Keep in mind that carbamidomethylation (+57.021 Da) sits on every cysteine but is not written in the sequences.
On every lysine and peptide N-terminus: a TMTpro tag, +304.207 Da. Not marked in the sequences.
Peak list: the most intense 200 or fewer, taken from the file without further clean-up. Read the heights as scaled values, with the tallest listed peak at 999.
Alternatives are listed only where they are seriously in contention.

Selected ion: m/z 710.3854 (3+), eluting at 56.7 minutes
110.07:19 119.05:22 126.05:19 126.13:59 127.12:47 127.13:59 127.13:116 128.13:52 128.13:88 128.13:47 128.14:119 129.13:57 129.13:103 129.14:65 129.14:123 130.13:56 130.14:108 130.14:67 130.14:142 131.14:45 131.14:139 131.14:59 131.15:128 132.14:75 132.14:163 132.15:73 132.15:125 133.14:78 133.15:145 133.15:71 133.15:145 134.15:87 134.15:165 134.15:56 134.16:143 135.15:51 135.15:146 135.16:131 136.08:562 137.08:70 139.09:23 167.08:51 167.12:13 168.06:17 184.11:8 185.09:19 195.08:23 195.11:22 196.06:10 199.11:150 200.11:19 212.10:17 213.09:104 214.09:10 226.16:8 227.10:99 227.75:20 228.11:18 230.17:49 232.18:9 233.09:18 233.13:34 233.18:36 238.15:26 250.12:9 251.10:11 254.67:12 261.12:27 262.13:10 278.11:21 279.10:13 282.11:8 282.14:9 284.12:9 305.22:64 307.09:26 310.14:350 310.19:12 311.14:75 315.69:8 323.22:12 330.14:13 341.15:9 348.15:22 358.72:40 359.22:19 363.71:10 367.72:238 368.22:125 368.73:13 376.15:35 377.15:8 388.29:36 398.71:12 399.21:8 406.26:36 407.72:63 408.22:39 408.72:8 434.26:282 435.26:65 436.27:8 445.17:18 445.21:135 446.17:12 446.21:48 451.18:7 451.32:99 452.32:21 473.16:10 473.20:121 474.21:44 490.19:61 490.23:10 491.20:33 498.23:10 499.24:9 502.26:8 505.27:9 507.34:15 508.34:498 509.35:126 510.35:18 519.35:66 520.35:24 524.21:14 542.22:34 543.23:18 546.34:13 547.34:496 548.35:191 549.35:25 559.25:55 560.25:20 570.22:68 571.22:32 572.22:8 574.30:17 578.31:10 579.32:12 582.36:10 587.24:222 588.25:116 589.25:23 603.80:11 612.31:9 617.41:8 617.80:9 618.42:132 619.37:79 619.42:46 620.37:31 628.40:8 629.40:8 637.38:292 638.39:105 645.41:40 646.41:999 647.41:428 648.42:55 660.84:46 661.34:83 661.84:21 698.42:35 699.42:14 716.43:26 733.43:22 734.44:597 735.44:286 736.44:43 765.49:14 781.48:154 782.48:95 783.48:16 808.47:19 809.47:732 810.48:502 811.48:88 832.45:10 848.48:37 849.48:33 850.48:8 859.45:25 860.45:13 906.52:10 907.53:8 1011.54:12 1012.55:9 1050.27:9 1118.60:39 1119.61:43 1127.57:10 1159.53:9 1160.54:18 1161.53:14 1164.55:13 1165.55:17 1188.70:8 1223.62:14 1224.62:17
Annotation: 451.32 is y1 +K; 226.16 is y1^2+; 508.34 is y2 +G; 254.67 is y2^2+; 637.38 is y3 +E; 734.44 is y4 +P; 367.72 is y4^2+; 848.48 is y5 +N; 1011.54 is y6 +Y; 1223.62 is y8 +PD; 612.31 is y8^2+; 660.84 is y9^2+ +P; 434.26 is b1 +E; 547.34 is b2 +L; 646.41 is b3 +V; 809.47 is b4 +Y; 906.52 is b5 +P; 1118.60 is b7 +PD; 310.19 is y3-H2O^2+; 716.43 is y4-H2O; 358.72 is y4-H2O^2+; 603.80 is y8-NH3^2+; 628.40 is b3-H2O; 406.26 is a1; 519.35 is a2; 618.42 is a3; 781.48 is a4; 167.12 is PP-CO internal; 184.11 is NP-CO internal; 185.09 is PD-CO internal; 195.11 is PP internal; 199.11 is PE-CO internal; 212.10 is NP internal; 213.09 is PD internal; 227.10 is PE internal; 233.13 is YP-CO internal; 250.12 is YN-CO internal; 251.10 is DY-CO internal; 261.12 is YP internal; 278.11 is YN internal; 279.10 is DY internal; 284.12 is PEG internal; 310.14 is PPD internal; 341.15 is NPE internal; 376.15 is PDY internal; 473.20 is YPPD internal; 490.19 is PDYN internal; 587.24 is PPDYN internal; 136.08 is Y immonium; 305.22 is tag ion; 126.13 is reporter ion; 127.12 is reporter ion; 127.13 is reporter ion; 127.13 is reporter ion; 128.13 is reporter ion; 128.13 is reporter ion; 128.13 is reporter ion; 128.14 is reporter ion; 129.13 is reporter ion; 129.13 is reporter ion; 129.14 is reporter ion; 129.14 is reporter ion; 130.13 is reporter ion; 130.14 is reporter ion; 130.14 is reporter ion; 130.14 is reporter ion; 131.14 is reporter ion; 131.14 is reporter ion; 131.14 is reporter ion; 131.15 is reporter ion; 132.14 is reporter ion; 132.14 is reporter ion; 132.15 is reporter ion; 132.15 is reporter ion; 133.14 is reporter ion; 133.15 is reporter ion; 133.15 is reporter ion; 133.15 is reporter ion; 134.15 is reporter ion; 134.15 is reporter ion; 134.15 is reporter ion; 134.16 is reporter ion; 135.15 is reporter ion; 135.15 is reporter ion; 135.16 is reporter ion; 137.08 is Y immonium iso1; 200.11 is PE-CO internal iso1; 214.09 is PD internal iso1; 228.11 is PE internal iso1; 262.13 is YP internal iso1; 311.14 is PPD internal iso1; 359.22 is y4-H2O^2+ iso1; 368.22 is y4^2+ iso1; 368.73 is y4^2+ iso2; 377.15 is PDY internal iso1; 435.26 is b1 iso1; 436.27 is b1 iso2; 452.32 is y1 iso1; 474.21 is YPPD internal iso1; 491.20 is PDYN internal iso1; 509.35 is y2 iso1; 510.35 is y2 iso2; 520.35 is a2 iso1; 548.35 is b2 iso1; 549.35 is b2 iso2; 588.25 is PPDYN internal iso1; 589.25 is PPDYN internal iso2; 619.42 is a3 iso1; 638.39 is y3 iso1; 647.41 is b3 iso1; 648.42 is b3 iso2; 735.44 is y4 iso1; 736.44 is y4 iso2; 782.48 is a4 iso1; 783.48 is a4 iso2; 810.48 is b4 iso1; 811.48 is b4 iso2; 849.48 is y5 iso1; 850.48 is y5 iso2; 907.53 is b5 iso1; 1012.55 is y6 iso1; 1119.61 is b7 iso1
Peptide call: ELVYPPDYNPEGK
Probability correct: 0.99
Runners-up: nothing close
Theoretical neutral mass: 2128.1338 Da
Cleavages seen: 11 of 12
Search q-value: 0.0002
Organism: Homo sapiens
Observed mass: 2128.134 Da

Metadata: Sample: Homo sapiens. Conditions of this sample: material: cells. The peptides come from proteins digested with trypsin. Precursor fragmentation: HCD.